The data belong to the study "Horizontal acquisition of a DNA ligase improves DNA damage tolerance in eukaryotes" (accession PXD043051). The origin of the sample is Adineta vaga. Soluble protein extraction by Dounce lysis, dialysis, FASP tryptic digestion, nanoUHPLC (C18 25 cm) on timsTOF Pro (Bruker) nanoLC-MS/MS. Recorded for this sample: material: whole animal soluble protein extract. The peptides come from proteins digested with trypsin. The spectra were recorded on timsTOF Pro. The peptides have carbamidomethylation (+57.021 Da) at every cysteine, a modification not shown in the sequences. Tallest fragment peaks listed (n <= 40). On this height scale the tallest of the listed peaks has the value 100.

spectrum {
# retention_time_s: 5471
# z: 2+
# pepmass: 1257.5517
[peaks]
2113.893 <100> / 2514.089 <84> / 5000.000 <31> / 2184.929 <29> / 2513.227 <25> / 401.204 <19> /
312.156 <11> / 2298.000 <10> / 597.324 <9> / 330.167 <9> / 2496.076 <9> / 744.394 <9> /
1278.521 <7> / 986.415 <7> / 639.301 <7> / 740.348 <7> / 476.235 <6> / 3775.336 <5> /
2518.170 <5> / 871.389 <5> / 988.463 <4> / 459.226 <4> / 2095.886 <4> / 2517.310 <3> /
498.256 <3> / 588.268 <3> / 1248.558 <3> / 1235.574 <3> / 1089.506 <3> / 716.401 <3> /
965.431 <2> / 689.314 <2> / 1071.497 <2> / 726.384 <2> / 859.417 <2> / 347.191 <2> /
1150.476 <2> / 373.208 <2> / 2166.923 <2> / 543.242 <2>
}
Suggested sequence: DTLAPVFDETFEYDMTYEEAK (99%)
Calculated mass: 2513.0832 Da | Bonds covered: 16 of 20 | Measured neutral mass: 2513.089 Da | Order not fixed by the main ion series: D1-T2, E12-Y13, E19-K21
Ions assigned: y17 = 2113.89, p = 2514.09, y18 = 2184.93, b4 = 401.20, b3-H2O = 312.16, y19 = 2298.00, b6 = 597.32, b3 = 330.17, b7 = 744.39, y10 = 1278.52, y8 = 986.42, y5 = 639.30, y6 = 740.35, y4 = 476.24, y7 = 871.39, b9 = 988.46, int. PVFD = 459.23, y17-H2O = 2095.89, b5 = 498.26, int. PVFDE = 588.27, p-H2O 2+ = 1248.56, b10 = 1089.51, a7 = 716.40, int. PVFDET = 689.31, b10-H2O = 1071.50, b7-H2O = 726.38, b8 = 859.42, y3 = 347.19, a4 = 373.21, y18-H2O = 2166.92